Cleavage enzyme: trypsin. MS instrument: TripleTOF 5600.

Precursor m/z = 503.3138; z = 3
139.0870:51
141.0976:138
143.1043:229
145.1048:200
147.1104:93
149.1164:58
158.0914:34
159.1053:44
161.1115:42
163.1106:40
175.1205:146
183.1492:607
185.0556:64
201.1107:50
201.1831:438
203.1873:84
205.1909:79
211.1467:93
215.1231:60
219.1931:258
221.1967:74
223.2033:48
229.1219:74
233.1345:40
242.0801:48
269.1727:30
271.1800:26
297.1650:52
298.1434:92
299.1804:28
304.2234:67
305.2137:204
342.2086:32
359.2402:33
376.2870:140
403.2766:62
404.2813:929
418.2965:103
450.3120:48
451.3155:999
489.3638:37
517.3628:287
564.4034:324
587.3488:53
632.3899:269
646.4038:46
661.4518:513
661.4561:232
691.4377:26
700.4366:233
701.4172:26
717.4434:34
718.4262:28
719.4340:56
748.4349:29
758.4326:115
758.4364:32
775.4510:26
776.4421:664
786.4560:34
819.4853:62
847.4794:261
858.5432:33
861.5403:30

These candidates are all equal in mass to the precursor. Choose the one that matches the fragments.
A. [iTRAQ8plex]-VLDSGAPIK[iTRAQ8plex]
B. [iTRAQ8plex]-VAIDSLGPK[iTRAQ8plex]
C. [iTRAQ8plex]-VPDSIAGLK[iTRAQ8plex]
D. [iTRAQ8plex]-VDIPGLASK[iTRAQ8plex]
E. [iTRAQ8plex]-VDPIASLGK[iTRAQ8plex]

A fits best.

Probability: 99%
Peaks accounted for: y1 at 451.3155 | y2 at 564.4034 | y3 at 661.4561 | b1 at 404.2813 | b2 at 517.3628 | b3 at 632.3899 | b5 at 776.4421 | b6 at 847.4794 | y6-H2O at 858.5432 | b4-H2O at 701.4172 | b5-H2O at 758.4364 | a1 at 376.2870 | a2 at 489.3638 | a6 at 819.4853 | whole tag at 305.2137